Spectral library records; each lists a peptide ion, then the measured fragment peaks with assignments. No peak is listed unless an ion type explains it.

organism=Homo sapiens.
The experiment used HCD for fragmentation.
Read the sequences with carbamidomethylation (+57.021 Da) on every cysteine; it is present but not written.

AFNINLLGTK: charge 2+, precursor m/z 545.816
120.081 999 Imm-F
129.103 154 y1-H2O
130.087 61 y1-NH3
147.113 109 y1
191.118 601 a2
200.140 141 internal NI-CO
219.113 199 b2
228.135 161 internal NI
248.160 39 y2
262.119 95 internal FN
305.183 173 y3
333.154 72 b3
341.220 57 internal INL
342.178 101 internal NIN
418.266 126 y4
455.262 72 internal NINL
531.351 74 y5
628.366 36 y6-NH3
645.393 202 y6
758.479 114 y7
855.502 48 y8-NH3
872.521 230 y8
Confidence in the match: 0.99

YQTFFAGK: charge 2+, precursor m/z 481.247
120.082 116 Imm-F
129.103 88 y1-H2O
130.087 37 y1-NH3
136.077 999 Imm-Y
147.114 66 y1
204.136 163 y2
221.130 45 internal TF-CO
249.125 87 internal TF
275.105 100 b2-NH3
275.173 209 y3
292.131 151 b2
390.709 47 y7-H2O++
396.195 71 internal TFF
422.243 173 y4
569.312 107 y5
670.361 434 y6
780.406 32 y7-H2O
781.395 174 y7-NH3
798.420 53 y7
Confidence in the match: 0.99

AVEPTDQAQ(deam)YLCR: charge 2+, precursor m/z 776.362
102.055 115 Imm-E
143.118 952 a2
171.113 963 b2
175.119 417 y1
181.097 79 internal PT-H2O
199.108 206 internal PT
209.092 60 internal EP-H2O
217.082 63 internal TD
227.102 67 internal EP
296.124 74 internal PTD-H2O
314.135 175 internal PTD
318.124 95 y2-NH3
335.150 181 y2
345.141 58 internal TDQ
442.194 146 internal PTDQ
448.235 168 y3
611.298 455 y4
626.787 258 y10++
642.276 58 internal PTDQAQ(deam)
740.341 491 y5
811.379 672 y6
922.413 145 y7-NH3
939.438 522 y7
1054.465 503 y8
1155.512 439 y9
1252.564 999 y10
1363.602 73 y11-H2O
1381.608 110 y11
Confidence in the match: 0.99

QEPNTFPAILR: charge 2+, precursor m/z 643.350
120.082 131 Imm-F
175.120 94 y1
212.105 374 internal PN
230.116 213 a2
240.100 243 b2-H2O
241.084 94 b2-NH3
258.111 151 b2
288.205 40 y2
295.142 99 internal PNT-H2O
313.152 147 internal PNT
505.799 134 y9-H2O++
506.293 122 y9-NH3++
514.804 191 y9++
552.355 34 y5-NH3
553.231 36 b5-NH3
569.383 895 y5
634.349 216 precursor-H2O++
716.449 205 y6
817.503 199 y7
931.546 148 y8
1028.598 999 y9
Confidence in the match: 0.90